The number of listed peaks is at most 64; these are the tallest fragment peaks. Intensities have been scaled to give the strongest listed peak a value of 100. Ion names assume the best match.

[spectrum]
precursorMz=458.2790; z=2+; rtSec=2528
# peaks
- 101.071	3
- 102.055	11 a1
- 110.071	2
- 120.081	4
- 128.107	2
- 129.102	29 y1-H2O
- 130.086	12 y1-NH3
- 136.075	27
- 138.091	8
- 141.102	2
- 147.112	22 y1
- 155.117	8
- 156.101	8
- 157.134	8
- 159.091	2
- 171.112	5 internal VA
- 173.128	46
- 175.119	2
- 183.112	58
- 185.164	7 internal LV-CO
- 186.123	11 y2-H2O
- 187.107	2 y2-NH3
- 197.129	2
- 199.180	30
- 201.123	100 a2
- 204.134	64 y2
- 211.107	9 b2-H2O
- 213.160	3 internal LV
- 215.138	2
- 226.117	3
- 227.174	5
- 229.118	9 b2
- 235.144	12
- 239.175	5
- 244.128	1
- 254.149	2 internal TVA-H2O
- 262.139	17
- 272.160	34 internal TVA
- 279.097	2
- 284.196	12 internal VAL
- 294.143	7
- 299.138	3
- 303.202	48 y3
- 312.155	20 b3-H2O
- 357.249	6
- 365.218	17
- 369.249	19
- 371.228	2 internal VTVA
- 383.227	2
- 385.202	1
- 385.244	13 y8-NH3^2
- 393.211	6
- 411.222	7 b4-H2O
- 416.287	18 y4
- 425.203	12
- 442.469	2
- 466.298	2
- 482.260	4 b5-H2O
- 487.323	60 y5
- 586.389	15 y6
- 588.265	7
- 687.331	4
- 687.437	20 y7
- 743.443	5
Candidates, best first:
1. EVTVALVGK (0.99)
Modified residues: none
Calculated mass: 914.5437 Da
Error: -0.3 ppm
Matched intensity: 60%
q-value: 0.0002
From protein: CTP synthase (pyrG, A0AA87NRH1)
Residues: 292-300
Order taken from the database: E1-V2

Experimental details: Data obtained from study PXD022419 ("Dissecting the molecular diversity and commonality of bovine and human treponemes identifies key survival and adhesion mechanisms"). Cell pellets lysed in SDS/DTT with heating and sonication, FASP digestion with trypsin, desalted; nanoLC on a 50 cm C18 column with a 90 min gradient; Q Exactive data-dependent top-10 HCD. Recorded for this sample: material: cell pellet. The protein sample was treated with trypsin for digestion. What were the spectra measured on? Q Exactive.